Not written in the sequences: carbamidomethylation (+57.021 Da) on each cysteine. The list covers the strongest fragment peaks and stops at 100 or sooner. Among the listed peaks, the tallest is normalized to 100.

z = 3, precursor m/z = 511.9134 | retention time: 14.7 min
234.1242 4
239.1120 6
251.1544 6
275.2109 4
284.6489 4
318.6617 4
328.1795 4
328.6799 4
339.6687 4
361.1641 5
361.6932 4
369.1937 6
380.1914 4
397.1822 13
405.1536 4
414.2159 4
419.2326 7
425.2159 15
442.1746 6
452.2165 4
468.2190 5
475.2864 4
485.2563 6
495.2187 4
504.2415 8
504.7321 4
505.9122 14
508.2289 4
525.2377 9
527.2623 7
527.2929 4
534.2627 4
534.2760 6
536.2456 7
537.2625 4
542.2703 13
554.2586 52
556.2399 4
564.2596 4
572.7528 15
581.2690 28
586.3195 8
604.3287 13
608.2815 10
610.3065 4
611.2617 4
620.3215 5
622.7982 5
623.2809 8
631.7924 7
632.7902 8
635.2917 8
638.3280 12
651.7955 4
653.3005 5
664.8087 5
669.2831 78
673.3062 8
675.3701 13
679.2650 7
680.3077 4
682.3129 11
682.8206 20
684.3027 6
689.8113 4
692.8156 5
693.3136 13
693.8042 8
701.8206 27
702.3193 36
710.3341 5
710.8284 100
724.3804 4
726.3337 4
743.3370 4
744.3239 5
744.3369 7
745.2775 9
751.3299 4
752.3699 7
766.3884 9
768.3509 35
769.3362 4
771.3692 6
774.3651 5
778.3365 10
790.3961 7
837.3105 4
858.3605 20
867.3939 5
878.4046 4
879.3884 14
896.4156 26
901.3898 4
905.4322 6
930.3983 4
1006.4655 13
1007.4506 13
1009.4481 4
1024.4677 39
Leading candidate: LGTTHQQVDEYSR, probability 0.99
Modified residues: none
Calculated mass: 1532.7219 Da
Backbone bonds with an ion: 11 of 12
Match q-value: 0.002
Order taken from the database: Y11-S12
Ion assignments: internal-TH at 239.11 | internal-GTTH at 397.18 | y3 at 425.22 | internal-TTHQ at 468.22 | precursor-H2O+++ at 505.91 | y4-H2O at 536.25 | y4 at 554.26 | y9-NH3++ at 572.75 | y9++ at 581.27 | b6-H2O at 620.32 | y10-H2O++ at 622.80 | y10-NH3++ at 623.28 | y10++ at 631.79 | b6 at 638.33 | y5 at 669.28 | y11-H2O++ at 673.31 | b12++ at 680.31 | y11++ at 682.31 | y12-H2O++ at 701.82 | y12-NH3++ at 702.32 | y12++ at 710.83 | y6-NH3 at 751.33 | b7 at 766.39 | y6 at 768.35 | y7-H2O at 878.40 | y7-NH3 at 879.39 | y7 at 896.42 | y8-H2O at 1006.47 | y8-NH3 at 1007.45 | y8 at 1024.47

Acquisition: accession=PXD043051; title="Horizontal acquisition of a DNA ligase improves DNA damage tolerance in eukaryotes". The sample was obtained from Adineta vaga. The sample: material: whole animal soluble protein extract. Proteolysis: trypsin. The peptides were measured on timsTOF Pro.